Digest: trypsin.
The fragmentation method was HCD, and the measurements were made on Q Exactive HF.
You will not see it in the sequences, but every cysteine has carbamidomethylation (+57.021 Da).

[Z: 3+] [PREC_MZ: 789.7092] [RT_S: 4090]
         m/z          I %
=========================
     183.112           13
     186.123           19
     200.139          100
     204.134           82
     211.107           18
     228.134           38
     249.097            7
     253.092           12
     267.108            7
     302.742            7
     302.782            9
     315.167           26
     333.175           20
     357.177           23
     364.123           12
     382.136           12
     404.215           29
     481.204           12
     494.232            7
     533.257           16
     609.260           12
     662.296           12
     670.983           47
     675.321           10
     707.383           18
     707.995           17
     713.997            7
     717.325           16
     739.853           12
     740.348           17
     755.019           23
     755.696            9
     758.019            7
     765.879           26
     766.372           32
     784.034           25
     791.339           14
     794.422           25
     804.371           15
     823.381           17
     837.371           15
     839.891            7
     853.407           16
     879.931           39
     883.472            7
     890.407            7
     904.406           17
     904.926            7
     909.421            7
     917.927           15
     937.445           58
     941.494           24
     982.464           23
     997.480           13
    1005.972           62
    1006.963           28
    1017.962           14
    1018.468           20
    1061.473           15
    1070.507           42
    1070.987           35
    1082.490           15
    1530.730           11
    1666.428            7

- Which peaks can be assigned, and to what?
  y2+ 204.13
y3+ 333.18
y4+ 404.22
y5+ 533.26
y6+ 662.30
y7+ 791.34
y8+ 890.41
y9+ 1018.47
y13+ 1530.73
y13++ 765.88
y14++ 823.38
y15++ 879.93
y16++ 937.45
y17++ 1005.97
y17+++ 670.98
y18++ 1070.51
y18+++ 714.00
b2+ 228.13
b3+ 357.18
b4+ 494.23
b5+ 609.26
b7+ 837.37
b11++ 675.32
b14++ 853.41
b15++ 917.93
b16++ 982.46
b17++ 1017.96
b18++ 1082.49
y2-H2O+ 186.12
y3-H2O+ 315.17
y18-H2O++ 1061.47
b2-NH3+ 211.11
b15-NH3++ 909.42
a2+ 200.14
precursor-NH3+++ 784.03
EH-H2O internal 249.10
HD internal 253.09
EH internal 267.11
EHD-H2O internal 364.12
EHD internal 382.14
HDLD internal 481.20

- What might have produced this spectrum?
  NLEHDLDNLREQVEEEAEGK - very strong